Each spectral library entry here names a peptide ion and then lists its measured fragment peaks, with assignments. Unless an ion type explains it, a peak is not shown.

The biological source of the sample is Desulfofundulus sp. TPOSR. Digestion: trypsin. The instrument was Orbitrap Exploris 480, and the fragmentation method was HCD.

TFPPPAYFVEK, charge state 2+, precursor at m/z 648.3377
524.281:10000 (y9²⁺)
475.755:9526 (y8²⁺)
221.129:5752 (a2)
853.449:5063 (y7)
950.503:4736 (y8)
1047.558:3616 (y9)
427.227:2126 (y7²⁺)
249.125:1669 (b2)
129.103:1334 (y1-H2O)
147.113:1221 (y1)
120.081:1155 (imm(F))
195.114:1065 (int PP)
673.341:696 (int PPPAYF)
167.120:675 (int PP-CO)
276.158:619 (y2)
756.398:613 (y6)
685.360:597 (y5)
136.077:511 (imm(Y))
675.354:481 (int PPAYFV)
130.087:462 (y1-NH3)
526.267:459 (int PPPAY)
258.147:439 (y2-H2O)
479.230:393 (int PAYF)
102.056:319 (imm(E))
522.291:303 (y4)
578.300:285 (int PAYFV)
332.163:277 (int PAY)
707.346:277 (int PAYFVE)
932.501:246 (y8-H2O)
835.433:206 (y7-H2O)
429.214:195 (int PPAY)
169.098:187 (int PA)
576.281:183 (int PPAYF)
Certainty: 0.99

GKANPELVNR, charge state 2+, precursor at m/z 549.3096
727.413:10000 (y6)
912.494:5564 (y8)
841.457:3004 (y7)
186.124:2543 (b2)
239.152:1499 (b3-H2O)
354.179:1089 (b4-NH3)
501.317:951 (y4)
257.162:939 (b3)
364.211:925 (y6²⁺)
371.207:877 (b4)
540.798:690 (precursor-NH3²⁺)
520.796:685 (y9²⁺)
630.361:649 (y5)
388.231:517 (y3)
175.121:503 (y1)
710.388:343 (b7)
169.099:317 (b2-NH3)
289.163:291 (y2)
540.304:191 (precursor-H2O²⁺)
272.138:189 (y2-NH3)
199.109:168 (int PE-CO)
227.105:167 (int PE)
283.142:165 (int ANP)
Certainty: 0.99

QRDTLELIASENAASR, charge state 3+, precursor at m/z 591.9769
856.455:10000 (b7)
805.382:9814 (y8)
743.370:8442 (b6)
734.345:7617 (y7)
518.270:3015 (y5)
647.312:2094 (y6)
918.467:1843 (y9)
428.731:1604 (b7²⁺)
969.539:1390 (b8)
787.372:1178 (y8-H2O)
614.327:1144 (b5)
372.189:1097 (b6²⁺)
175.119:1032 (y1)
404.227:947 (y4)
828.459:930 (a7)
199.181:924 (int LI-CO)
102.055:911 (imm(E))
333.190:834 (y3)
788.364:753 (y8-NH3)
838.437:648 (b7-H2O)
501.243:613 (b4)
941.544:555 (a8)
157.134:539 (int IA-CO)
262.152:494 (y2)
1040.580:491 (b9)
185.129:473 (int IA)
227.176:448 (int LI)
315.131:444 (int ENA)
717.318:405 (y7-NH3)
725.359:359 (b6-H2O)
726.343:323 (b6-NH3)
900.459:323 (y9-H2O)
419.724:321 (b7-H2O²⁺)
217.082:316 (int DT)
363.183:310 (b6-H2O²⁺)
Certainty: 0.99

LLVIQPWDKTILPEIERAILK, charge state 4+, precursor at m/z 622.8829
961.564:10000 (y16²⁺)
199.181:8857 (a2)
227.176:7007 (b2)
1068.647:5093 (y9)
641.380:4924 (y16³⁺)
534.826:3494 (y9²⁺)
185.165:3062 (int LV-CO)
754.780:2294 (y19³⁺)
213.161:2242 (int LV)
101.072:2137 (imm(Q))
129.103:1846 (y1-H2O)
1017.080:1813 (y17-NH3²⁺)
147.113:1216 (y1)
326.245:1158 (b3)
341.222:1127 (int VIQ)
1181.716:1097 (y10)
242.151:1057 (int IQ)
591.365:986 (y10²⁺)
762.486:963 (y13²⁺)
1395.856:823 (y12)
284.141:703 (int PW)
399.168:690 (int PWD)
792.471:690 (y20³⁺)
1016.595:680 (y17-H2O²⁺)
130.087:676 (y1-NH3)
952.548:630 (y16-H2O²⁺)
1082.151:606 (y18²⁺)
819.986:593 (y14²⁺)
1294.830:566 (y11)
Certainty: 0.99